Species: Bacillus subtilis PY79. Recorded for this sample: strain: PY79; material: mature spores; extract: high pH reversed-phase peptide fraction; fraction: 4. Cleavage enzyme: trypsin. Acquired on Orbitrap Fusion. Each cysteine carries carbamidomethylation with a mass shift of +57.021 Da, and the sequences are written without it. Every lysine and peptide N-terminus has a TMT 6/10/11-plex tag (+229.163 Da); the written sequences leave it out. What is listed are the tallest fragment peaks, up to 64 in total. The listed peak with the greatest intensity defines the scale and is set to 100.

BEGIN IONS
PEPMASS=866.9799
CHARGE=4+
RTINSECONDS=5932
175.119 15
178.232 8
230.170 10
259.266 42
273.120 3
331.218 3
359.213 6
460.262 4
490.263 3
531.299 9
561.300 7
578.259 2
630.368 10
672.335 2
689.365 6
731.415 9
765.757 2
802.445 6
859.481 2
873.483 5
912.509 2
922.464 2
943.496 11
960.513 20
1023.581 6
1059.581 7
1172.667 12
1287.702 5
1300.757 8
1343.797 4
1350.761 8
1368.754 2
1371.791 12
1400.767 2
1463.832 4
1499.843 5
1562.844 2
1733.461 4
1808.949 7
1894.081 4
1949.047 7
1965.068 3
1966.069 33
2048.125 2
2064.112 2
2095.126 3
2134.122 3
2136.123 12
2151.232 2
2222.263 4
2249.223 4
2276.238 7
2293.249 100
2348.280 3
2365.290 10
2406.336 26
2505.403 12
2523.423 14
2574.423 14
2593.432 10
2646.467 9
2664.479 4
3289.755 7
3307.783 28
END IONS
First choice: ETAVTPDKAPPREDVIDLVSALQASIDR (prob. 99%)
Modified residues: only the fixed ones
Chemical formula: C145[13C]8H256N38[15N]2O50
Calculated monoisotopic mass: 3463.8928 Da
Matched intensity: 66%
Backbone bonds with an ion: 20 of 27
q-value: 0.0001
Source protein: Non-homologous end joining protein Ku (ku, O34859)
Taxon: Bacillus subtilis
Neutral mass: 3463.890 Da
Stretches of unproven order: P6-D7, P10-D14, S25-D27
Assignments: 175.119 y1 | 490.263 y4 | 561.300 y5 | 689.365 y6 | 802.445 y7 | 873.483 y8 | 960.513 y9 | 1059.581 y10 | 1172.667 y11 | 1287.702 y12 | 1400.767 y13 | 1499.843 y14 | 359.213 b1 | 460.262 b2 | 531.299 b3 | 630.368 b4 | 731.415 b5 | 943.496 b7 | 1300.757 b8 | 1371.791 b9 | 1966.069 b14 | 2293.249 b17 | 2406.336 b18 | 2505.403 b19 | 273.120 y2-17 | 672.335 y6-17 | 1949.047 b14-17 | 2048.125 b15-17 | 2276.238 b17-17 | 2574.423 b20-18 | 2646.467 b21-17 | 331.218 a1 | 1343.797 a9 | 230.170 tag ion